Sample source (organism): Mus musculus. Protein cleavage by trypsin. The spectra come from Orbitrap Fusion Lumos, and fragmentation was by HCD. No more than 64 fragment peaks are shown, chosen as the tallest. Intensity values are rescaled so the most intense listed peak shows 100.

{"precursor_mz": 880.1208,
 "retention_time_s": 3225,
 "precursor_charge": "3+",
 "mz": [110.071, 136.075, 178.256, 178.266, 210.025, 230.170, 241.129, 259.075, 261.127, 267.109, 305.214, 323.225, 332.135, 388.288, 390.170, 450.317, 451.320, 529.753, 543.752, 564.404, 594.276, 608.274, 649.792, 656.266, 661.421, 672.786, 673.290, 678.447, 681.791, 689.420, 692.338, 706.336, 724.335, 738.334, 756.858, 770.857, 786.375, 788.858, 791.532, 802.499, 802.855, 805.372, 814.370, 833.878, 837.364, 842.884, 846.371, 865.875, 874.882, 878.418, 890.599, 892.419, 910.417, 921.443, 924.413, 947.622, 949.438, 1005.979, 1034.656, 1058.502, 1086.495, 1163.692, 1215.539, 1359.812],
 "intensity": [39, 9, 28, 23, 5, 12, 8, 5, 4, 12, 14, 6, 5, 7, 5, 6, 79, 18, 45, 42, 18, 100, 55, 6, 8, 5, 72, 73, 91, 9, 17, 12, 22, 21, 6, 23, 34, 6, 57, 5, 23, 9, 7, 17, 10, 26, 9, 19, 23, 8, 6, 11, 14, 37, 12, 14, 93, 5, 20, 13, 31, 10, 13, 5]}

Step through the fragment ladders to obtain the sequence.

A precursor at m/z 880.1208 with charge 3+ means a neutral mass of 2637.341 Da.

The y ions, taken from the C-terminus, build up from water plus a proton (19.018):
y1 451.320: +432.302 = K(+304.21)
y2 564.404: +113.084 = L/I
y3 678.447: +114.043 = N
y4 791.532: +113.085 = L/I
y5 890.599: +99.067 = V
y6 947.622: +57.023 = G
y7 1034.656: +87.034 = S
y8 1163.692: +129.036 = E
What is left from the last y ion to MH+: 1474.66 = a stretch of undetermined residues

b series, read from the N-terminus, starting from a proton (1.007):
b? 673.290: +672.283 = a stretch of undetermined residues
b? 786.375: +113.085 = L/I
b? 949.438: +163.063 = Y
b? 1086.495: +137.057 = H
b? 1215.539: +129.044 = E

From b 1215.539, y 1163.692 and the neutral mass: 260.12 = maybe L/I + M(+15.99), or P + Y; order not shown

Together the steps give <gap 672.283>LYHE<gap 260.12>ESGVLNLK(+304.21), with each open stretch written as its mass. L is written for L/I.

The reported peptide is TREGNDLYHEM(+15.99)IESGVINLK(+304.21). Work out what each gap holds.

- TREGND: calculated 672.283, observed 672.283
- M(+15.99)I: calculated 260.119, observed 260.12
Total: 2637.339 Da calculated, 2637.341 Da from the precursor.

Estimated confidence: confident
Peak assignments:
mz,ion
110.071,immonium H
136.075,immonium Y
241.129,b2-NH3
261.127,int. M(+15.99)I
267.109,int. HE
305.214,cleaved tag
390.170,int. EM(+15.99)I
451.320,y1
543.752,b9++
564.404,y2
608.274,b10++
656.266,b6-NH3
661.421,y3-NH3
672.786,b11-H2O++
673.290,b6
678.447,y3
681.791,b11++
738.334,b12++
786.375,b7
791.532,y4
802.855,b13++
837.364,b14-H2O++
846.371,b14++
865.875,b15-H2O++
874.882,b15++
890.599,y5
921.443,a8
924.413,b16++
947.622,y6
949.438,b8
1034.656,y7
1058.502,a9
1086.495,b9
1163.692,y8
1215.539,b10
1359.812,y10-CH4SO